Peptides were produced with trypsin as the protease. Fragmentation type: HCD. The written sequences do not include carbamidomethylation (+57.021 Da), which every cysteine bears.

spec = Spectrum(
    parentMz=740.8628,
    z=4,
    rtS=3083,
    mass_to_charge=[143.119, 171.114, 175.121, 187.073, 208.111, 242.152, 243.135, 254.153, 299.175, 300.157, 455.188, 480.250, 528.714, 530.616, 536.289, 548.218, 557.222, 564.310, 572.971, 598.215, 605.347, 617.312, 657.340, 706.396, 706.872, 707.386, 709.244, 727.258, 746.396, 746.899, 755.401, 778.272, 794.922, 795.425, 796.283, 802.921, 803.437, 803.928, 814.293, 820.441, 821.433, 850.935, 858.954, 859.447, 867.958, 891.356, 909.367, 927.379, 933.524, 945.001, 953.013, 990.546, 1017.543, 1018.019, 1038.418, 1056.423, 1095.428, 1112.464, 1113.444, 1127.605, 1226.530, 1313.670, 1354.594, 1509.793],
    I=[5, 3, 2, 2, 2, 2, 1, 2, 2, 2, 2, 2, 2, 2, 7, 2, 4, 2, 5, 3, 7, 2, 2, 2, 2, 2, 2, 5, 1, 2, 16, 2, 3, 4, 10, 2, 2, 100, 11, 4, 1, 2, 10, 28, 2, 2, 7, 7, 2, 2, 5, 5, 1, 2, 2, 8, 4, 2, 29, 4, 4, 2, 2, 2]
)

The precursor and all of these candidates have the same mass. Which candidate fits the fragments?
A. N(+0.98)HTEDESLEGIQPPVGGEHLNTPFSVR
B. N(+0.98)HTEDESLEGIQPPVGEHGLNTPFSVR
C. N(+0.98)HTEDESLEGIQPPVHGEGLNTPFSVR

Option B: N(+0.98)HTEDESLEGIQPPVGEHGLNTPFSVR.

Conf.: 99%
Interpreted peaks: 803.928 y15(2+), 1113.444 b10, 859.447 y16-17(2+), 755.401 y14(2+), 814.293 b7, 858.954 y16-18(2+), 796.283 b7-18, 1056.423 b9, 605.347 y5, 927.379 b8, 536.289 y15(3+), 909.367 b8-18, 143.119 int(GI-28), 990.546 y9, 727.258 b6, 953.013 y18(2+), 1226.530 b11, 795.425 y15-18(2+) isotope, 820.441 y7, 557.222 b10(2+), 1095.428 b10-18, 1127.605 y10, 794.922 y15-18(2+), 598.215 b5, 171.114 int(GI), 1313.670 y12, 657.340 y12(2+), 867.958 y16(2+), 528.714 b9(2+), 175.121 y1, 242.152 int(IQ), 455.188 b8-18(2+), 1038.418 b9-18, 1509.793 y14, 480.250 int(PPVGE), 706.396 y6, 299.175 int(GIQ), 709.244 b6-18, 1354.594 b12, 187.073 int(EG), 617.312 int(PPVGEH), 548.218 b10-18(2+), 254.153 int(PVG), 746.899 y14-18(2+) isotope, 706.872 y13(2+), 564.310 y10(2+), 933.524 y8, 300.157 int(LEG), 243.135 int(LE), 1017.543 y19(2+), 746.396 y14-18(2+)